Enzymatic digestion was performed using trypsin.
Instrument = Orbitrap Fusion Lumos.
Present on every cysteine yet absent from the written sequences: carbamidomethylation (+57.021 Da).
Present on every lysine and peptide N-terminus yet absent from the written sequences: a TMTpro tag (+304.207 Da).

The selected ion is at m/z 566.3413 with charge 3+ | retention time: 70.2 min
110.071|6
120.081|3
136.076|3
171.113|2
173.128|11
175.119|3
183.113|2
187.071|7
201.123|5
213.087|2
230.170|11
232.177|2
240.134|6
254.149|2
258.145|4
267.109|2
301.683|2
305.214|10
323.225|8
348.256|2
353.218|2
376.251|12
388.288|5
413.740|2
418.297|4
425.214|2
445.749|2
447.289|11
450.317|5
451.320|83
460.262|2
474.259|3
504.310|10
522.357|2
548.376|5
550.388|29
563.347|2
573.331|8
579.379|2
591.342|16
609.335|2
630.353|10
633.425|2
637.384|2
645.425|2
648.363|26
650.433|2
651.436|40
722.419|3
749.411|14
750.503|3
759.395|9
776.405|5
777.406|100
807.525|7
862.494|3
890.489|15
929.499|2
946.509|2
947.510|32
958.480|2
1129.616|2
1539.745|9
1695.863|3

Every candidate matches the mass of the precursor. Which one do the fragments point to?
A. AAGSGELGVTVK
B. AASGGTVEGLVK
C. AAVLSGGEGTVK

Option A. Ion matches (b and y): 13 for A, 7 for B and 5 for C.

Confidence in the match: 0.99
Peak annotations: 777.406 b6; 451.320 y1; 651.436 y3; 947.510 b8; 550.388 y2; 648.363 b5; 591.342 b4; 890.489 b7; 749.411 a6; 376.251 b1; 173.128 int(VT-CO); 447.289 b2; 305.214 whole tag; 630.353 b5-H2O; 504.310 b3; 759.395 b6-H2O; 573.331 b4-H2O; 807.525 y5; 187.071 int(GE); 240.134 int(GVT-H2O); 201.123 int(VT); 258.145 int(GVT); 750.503 y4; 862.494 a7; 1129.616 b10-H2O; 183.113 int(VT-H2O); 348.256 a1; 563.347 a4; 929.499 b8-H2O; 171.113 int(LG); 633.425 y3-H2O